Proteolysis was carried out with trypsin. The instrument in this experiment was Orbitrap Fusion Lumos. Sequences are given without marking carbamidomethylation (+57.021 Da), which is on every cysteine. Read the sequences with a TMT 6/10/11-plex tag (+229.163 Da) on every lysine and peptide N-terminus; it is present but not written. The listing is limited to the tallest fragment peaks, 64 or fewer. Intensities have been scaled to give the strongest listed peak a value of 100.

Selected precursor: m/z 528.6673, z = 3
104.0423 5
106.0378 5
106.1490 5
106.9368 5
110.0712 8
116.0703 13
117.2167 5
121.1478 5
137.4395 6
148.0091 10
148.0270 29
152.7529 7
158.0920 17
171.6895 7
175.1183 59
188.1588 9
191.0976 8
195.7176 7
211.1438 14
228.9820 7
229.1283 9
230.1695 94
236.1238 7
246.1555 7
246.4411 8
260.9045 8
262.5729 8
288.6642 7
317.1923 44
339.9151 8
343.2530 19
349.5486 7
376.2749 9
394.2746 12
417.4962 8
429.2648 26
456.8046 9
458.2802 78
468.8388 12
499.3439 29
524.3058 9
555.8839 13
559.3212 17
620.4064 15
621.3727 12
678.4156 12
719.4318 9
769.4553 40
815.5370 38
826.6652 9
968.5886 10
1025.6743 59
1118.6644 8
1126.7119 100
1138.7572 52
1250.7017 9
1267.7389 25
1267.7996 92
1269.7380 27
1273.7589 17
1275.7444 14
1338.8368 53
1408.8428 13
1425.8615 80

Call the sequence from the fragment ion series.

The precursor m/z of 528.6673 at charge 3+ translates to a neutral mass of 1582.980 Da.

y ladder as read from the C-terminus, with water plus a proton (19.018) as the base:
y1 175.1183: +156.1005 = R
y2 246.1555: +71.0372 = A
y3 317.1923: +71.0368 = A
y5 559.3212: +242.1289 = a gap, perhaps E + L/I
y7 769.4553: +210.1341 = a gap, perhaps L/I + P
y8 1126.7119: +357.2566 = K(+229.16)
Mass difference, last y ion to MH+: 457.28 = a gap, perhaps D + L/I, or E + V, or M + P, after taking off the terminal +229.16

b ladder, starting at 1.007 for a proton, read from the N-terminus:
b1 343.2530: +342.2457 = L/I with the terminal +229.16
b2 458.2802: +115.0272 = D
b3 815.5370: +357.2568 = K(+229.16)
b5 1025.6743: +210.1373 = a gap, perhaps L/I + P
b6 1138.7572: +113.0829 = L/I
b7 1267.7996: +129.0424 = E
b8 1338.8368: +71.0372 = A
From the last b ion to the whole peptide (MH+, less water): 227.14 = a gap, perhaps A + R, or L/I + N, or Q + V

Reading, N- to C-terminus: LDK[210.1373]LEAAR (unresolved stretches are given as masses). I and L are not distinguished.

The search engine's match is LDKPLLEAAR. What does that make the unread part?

210.1373: PL, 210.137 by calculation
Whole peptide: calculated 1582.981 Da, measured 1582.980.

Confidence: 0.99
Peak assignments: y1-NH3 at 158.0920, y1 at 175.1183, int(PL) at 211.1438, y2-NH3 at 229.1283, intact tag at 230.1695, y2 at 246.1555, y3 at 317.1923, b1 at 343.2530, b2 at 458.2802, int(PLLEA) at 524.3058, y5 at 559.3212, y9^2 at 621.3727, y7 at 769.4553, b3 at 815.5370, b5 at 1025.6743, y8 at 1126.7119, b6 at 1138.7572, b7 at 1267.7996, b8 at 1338.8368